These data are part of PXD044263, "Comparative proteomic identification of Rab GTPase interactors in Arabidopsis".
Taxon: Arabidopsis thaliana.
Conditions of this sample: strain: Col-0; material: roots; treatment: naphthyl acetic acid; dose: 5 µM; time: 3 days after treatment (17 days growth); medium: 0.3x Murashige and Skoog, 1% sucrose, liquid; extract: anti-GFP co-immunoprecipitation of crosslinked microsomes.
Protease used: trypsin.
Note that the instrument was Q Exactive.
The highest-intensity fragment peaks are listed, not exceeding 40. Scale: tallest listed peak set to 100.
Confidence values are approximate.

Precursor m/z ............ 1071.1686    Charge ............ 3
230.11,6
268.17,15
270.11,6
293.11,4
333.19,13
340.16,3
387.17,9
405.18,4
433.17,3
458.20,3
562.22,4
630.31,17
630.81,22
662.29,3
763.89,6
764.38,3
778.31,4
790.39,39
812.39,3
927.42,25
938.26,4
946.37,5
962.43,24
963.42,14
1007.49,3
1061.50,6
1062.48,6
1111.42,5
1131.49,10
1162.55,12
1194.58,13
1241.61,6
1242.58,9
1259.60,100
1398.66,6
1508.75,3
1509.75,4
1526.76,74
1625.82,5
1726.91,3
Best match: EGTYENTEGFTQQTVPAVPTVGDARDDWK 90%
Modified residues: none
Molecular formula: C139H207N37O51
Precursor mass error: +3.1 ppm
Residues whose order the peaks leave open: E1-T14, P16-V18, G22-D23, A24-D27, W28-K29
Fragment assignments: 1259.60 [y11]; 1526.76 [y14]; 790.39 [y6]; 962.43 [y8]; 630.31 [y11 2+]; 268.17 [internal VPA]; 333.19 [y2]; 1162.55 [y10]; 1242.58 [y11-NH3]; 1061.50 [y9]; 270.11 [b3-H2O]; 230.11 [internal TQ]; 1241.61 [y11-H2O]; 763.89 [y14 2+]; 1625.82 [y15]; 1111.42 [b10-NH3]; 1509.75 [y14-NH3]; 293.11 [internal YE]; 562.22 [b5-H2O]; 1508.75 [y14-H2O]; 433.17 [b4-H2O]; 458.20 [internal DARD]